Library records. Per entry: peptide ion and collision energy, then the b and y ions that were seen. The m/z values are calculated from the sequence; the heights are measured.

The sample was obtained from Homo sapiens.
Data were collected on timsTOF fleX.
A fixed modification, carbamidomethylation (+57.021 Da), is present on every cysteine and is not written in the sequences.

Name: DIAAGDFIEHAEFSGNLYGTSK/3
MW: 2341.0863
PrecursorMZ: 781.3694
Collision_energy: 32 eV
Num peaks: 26
300.155 658 b3
371.193 476 b4
463.733 254 y9^2
537.267 444 y10^2
543.241 349 b6
555.277 539 y5
637.307 555 y12^2
668.361 396 y6
690.309 468 b7
705.836 555 y13^2
708.825 698 b13^2
770.357 380 y14^2
782.404 555 y7
826.899 325 y15^2
839.426 174 y8
900.434 999 y16^2
926.458 357 y9
957.947 619 y17^2
975.947 262 b18^2
986.458 951 y18^2
1004.458 349 b19^2
1021.976 452 y19^2
1057.495 491 y20^2
1202.569 373 y11
1269.575 309 b12
1273.606 420 y12

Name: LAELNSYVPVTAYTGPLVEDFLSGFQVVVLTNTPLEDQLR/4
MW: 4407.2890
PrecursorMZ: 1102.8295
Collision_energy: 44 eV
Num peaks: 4
486.261 999 y8^2
870.468 387 y7
890.462 177 b8
1085.559 322 y9

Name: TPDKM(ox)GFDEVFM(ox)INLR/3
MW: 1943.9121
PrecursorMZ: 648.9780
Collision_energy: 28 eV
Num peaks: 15
402.246 476 y3
405.221 999 y6^2
442.230 60 b4
515.330 490 y4
519.216 550 b9^2
519.276 771 y8^2
568.750 342 b10^2
589.265 302 b5
642.284 537 b11^2
650.324 630 y10^2
662.365 355 y5
715.802 590 b12^2
809.434 309 y6
1037.424 295 b9
1136.493 168 b10

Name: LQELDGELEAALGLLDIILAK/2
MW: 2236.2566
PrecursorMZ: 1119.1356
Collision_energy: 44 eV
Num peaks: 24
331.234 694 y3
371.193 999 b3
444.318 494 y4
484.277 411 b4
557.402 388 y5
599.304 635 b5
656.325 458 b6
672.429 317 y6
785.368 505 b7
785.513 106 y7
898.452 411 b8
898.597 118 y8
955.619 917 y9
1027.494 364 b9
1068.703 987 y10
1098.531 694 b10
1139.740 106 y11
1169.568 505 b11
1210.777 540 y12
1282.652 447 b12
1339.820 411 y13
1452.758 259 b14
1452.904 235 y14
1565.842 564 b15

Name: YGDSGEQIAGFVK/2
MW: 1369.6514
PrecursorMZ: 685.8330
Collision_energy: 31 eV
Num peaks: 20
221.092 441 b2
336.119 621 b3
393.250 459 y3
423.151 657 b4
450.271 558 y4
521.308 630 y5
609.215 387 b6
634.392 675 y6
737.274 252 b7
762.451 369 y7
850.358 306 b8
891.493 171 y8
921.395 558 b9
948.515 945 y9
978.416 261 b10
1035.547 999 y10
1125.485 171 b11
1150.574 594 y11
1207.595 774 y12
1224.553 486 b12

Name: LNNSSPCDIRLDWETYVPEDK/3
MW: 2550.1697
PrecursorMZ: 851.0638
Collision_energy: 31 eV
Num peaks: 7
429.209 457 b4
786.367 433 b13^2
851.415 891 y7
1061.991 373 y17^2
1105.507 999 y18^2
1162.529 987 y19^2
1203.039 566 b20^2